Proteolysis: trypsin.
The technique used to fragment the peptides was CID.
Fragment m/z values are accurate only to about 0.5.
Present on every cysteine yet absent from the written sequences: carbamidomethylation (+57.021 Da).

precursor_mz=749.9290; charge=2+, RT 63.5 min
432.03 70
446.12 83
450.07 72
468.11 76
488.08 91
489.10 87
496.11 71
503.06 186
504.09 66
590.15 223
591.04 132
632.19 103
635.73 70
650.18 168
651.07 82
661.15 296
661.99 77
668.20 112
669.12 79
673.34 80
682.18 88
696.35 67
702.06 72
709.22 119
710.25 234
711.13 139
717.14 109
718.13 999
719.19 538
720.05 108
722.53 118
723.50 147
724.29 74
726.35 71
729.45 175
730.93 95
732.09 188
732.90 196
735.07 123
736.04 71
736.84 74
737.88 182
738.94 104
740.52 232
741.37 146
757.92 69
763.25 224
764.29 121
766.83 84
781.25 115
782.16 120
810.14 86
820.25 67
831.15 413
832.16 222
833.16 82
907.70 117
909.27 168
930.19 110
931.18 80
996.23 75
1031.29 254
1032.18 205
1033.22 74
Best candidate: GPLSITVLGASGDLAK, confident, 99%
Modified residues: none
Molecular formula: C66H115N17O22
Error: +2.1 ppm
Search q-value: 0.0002
Residues whose order the peaks leave open: G1-I5, D13-K16
Fragment annotation:
- 446.12: y4
- 450.07: b5-H2O
- 468.11: b5
- 503.06: y5
- 504.09: y5 iso1
- 590.15: y6
- 650.18: b7-H2O
- 651.07: b7-H2O iso1
- 661.15: y7
- 661.99: y7 iso1
- 668.20: b7
- 718.13: y8
- 719.19: y8 iso1
- 763.25: b8-H2O
- 764.29: b8-H2O iso1
- 781.25: b8
- 820.25: b9-H2O
- 831.15: y9
- 832.16: y9 iso1
- 909.27: b10
- 930.19: y10
- 931.18: y10 iso1
- 996.23: b11
- 1031.29: y11
- 1032.18: y11 iso1